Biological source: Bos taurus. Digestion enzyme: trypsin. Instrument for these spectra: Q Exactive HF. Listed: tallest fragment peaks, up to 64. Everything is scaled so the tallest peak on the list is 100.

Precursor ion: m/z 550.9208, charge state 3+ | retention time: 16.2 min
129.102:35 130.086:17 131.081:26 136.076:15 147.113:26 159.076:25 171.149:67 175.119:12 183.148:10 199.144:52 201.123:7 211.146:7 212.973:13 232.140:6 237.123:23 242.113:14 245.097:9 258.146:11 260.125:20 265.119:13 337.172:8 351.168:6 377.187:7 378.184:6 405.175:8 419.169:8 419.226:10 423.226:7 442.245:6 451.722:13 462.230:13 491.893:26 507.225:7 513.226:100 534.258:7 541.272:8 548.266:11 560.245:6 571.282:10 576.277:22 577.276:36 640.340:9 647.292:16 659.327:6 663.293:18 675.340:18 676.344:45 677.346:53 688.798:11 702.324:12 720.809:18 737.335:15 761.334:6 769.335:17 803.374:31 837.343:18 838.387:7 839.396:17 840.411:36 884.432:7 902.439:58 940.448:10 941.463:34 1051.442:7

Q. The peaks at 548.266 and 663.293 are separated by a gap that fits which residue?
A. The step is 115.027; aspartate (D) has residue mass 115.027 and matches it.

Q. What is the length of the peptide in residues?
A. Residue count: 14.

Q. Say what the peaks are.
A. {"y1-H2O": 129.102, "y1-NH3": 130.086, "y1": 147.113, "a2": 183.148, "b2": 211.146, "y7²⁺": 419.169, "y4": 419.226, "y13³⁺": 513.226, "y5": 548.266, "y11²⁺": 647.292, "y6": 663.293, "y12²⁺": 720.809, "y13-CH4SO²⁺": 737.335, "y13²⁺": 769.335, "y7": 837.343, "y9": 1051.442}

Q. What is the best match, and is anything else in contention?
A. LPM[+15.9949]NKDVC[+71.0371]DEGNTK
Match confidence: 99%
Probable second peptide in the scan: VVVTMEHSAK, 2+, precursor 550.79. Ions: b2 199.144, y5 571.282, y6 702.324, y7 803.374, y8 902.439